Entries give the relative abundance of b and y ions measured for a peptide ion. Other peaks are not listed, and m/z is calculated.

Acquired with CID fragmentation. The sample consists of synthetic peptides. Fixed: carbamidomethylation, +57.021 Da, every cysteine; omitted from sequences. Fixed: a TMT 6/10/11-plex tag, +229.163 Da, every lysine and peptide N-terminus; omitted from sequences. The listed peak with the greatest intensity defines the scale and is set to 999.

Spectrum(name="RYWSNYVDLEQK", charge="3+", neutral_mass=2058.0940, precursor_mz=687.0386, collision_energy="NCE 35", mz_array=[376.276, 411.727, 468.748, 504.334, 550.280, 599.814, 619.335, 633.377, 657.327, 713.869, 746.461, 778.391, 842.420, 861.488, 936.489, 960.556, 1099.552, 1198.621, 1313.648, 1426.732], intensity_array=[120, 10, 50, 170, 170, 150, 20, 210, 999, 170, 230, 310, 100, 150, 20, 20, 20, 20, 20, 10], label=["y(1)", "b(4)++", "b(5)++", "y(2)", "b(6)++", "b(7)++", "y(8)++", "y(3)", "b(8)++", "b(9)++", "y(4)", "b(10)++", "b(11)++", "y(5)", "b(5)", "y(6)", "b(6)", "b(7)", "b(8)", "b(9)"])

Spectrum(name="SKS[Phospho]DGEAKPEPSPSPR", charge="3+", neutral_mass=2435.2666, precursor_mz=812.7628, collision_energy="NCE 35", mz_array=[272.172, 456.257, 478.746, 571.778, 607.297, 612.351, 640.341, 647.869, 674.460, 712.391, 740.901, 769.384, 785.926, 798.415, 841.458, 866.437, 881.914, 898.974, 956.485, 991.016, 1013.507, 1083.058, 1131.585, 1142.549, 1213.587, 1223.695, 1294.732, 1480.796], intensity_array=[40, 70, 50, 20, 10, 80, 619, 210, 40, 50, 969, 30, 999, 140, 70, 340, 10, 420, 370, 10, 20, 110, 20, 70, 20, 10, 20, 50], label=["y(2)", "y(4)", "b(4)++", "b(6)++", "b(7)++", "y(9)++", "y(6)", "y(10)++", "b(2)", "y(11)++", "y(12)++", "y(7)", "b(8)++", "y(13)++", "b(3)", "y(8)", "y(14)++", "b(10)++", "b(4)", "b(12)++", "b(5)", "b(14)++", "b(15)++", "b(6)", "b(7)", "y(9)", "y(10)", "y(12)"])

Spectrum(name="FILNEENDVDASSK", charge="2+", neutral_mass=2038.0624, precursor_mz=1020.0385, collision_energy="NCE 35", mz_array=[376.276, 377.239, 463.308, 490.323, 532.775, 550.340, 603.407, 621.377, 661.817, 717.450, 718.839, 736.404, 775.381, 831.923, 835.472, 846.492, 950.499, 975.535, 1064.542, 1089.578, 1193.585, 1204.605, 1303.673, 1322.627, 1418.700, 1436.670, 1489.737, 1549.754, 1576.769, 1662.838, 1663.801], intensity_array=[140, 270, 110, 360, 30, 180, 320, 999, 10, 190, 140, 280, 20, 10, 629, 330, 150, 280, 200, 100, 240, 599, 140, 140, 729, 280, 80, 250, 30, 110, 90], label=["y(1)", "b(1)", "y(2)", "b(2)", "y(8)++", "y(3)", "b(3)", "y(4)", "y(10)++", "b(4)", "y(11)++", "y(5)", "y(12)++", "y(13)++", "y(6)", "b(5)", "y(7)", "b(6)", "y(8)", "b(7)", "y(9)", "b(8)", "b(9)", "y(10)", "b(10)", "y(11)", "b(11)", "y(12)", "b(12)", "y(13)", "b(13)"])

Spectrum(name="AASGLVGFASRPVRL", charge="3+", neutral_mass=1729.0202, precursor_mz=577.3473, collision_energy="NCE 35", mz_array=[242.666, 288.203, 301.207, 364.232, 372.244, 399.751, 459.276, 473.285, 484.324, 516.298, 551.330, 607.872, 623.859, 629.382, 636.383, 672.385, 679.899, 715.417, 721.919, 727.457, 728.450, 785.472, 798.494, 799.970, 932.540, 945.563, 1003.577, 1090.609], intensity_array=[16, 16, 95, 79, 63, 79, 63, 63, 476, 365, 143, 32, 428, 999, 190, 48, 127, 412, 602, 95, 381, 666, 63, 79, 63, 16, 48, 32], label=["y(4)++", "y(2)", "b(1)", "y(6)++", "b(2)", "y(7)++", "b(3)", "y(8)++", "y(4)", "b(4)", "y(10)++", "y(11)++", "b(11)++", "b(5)", "y(12)++", "b(12)++", "y(13)++", "y(14)++", "b(13)++", "y(6)", "b(6)", "b(7)", "y(7)", "b(14)++", "b(8)", "y(8)", "b(9)", "b(10)"])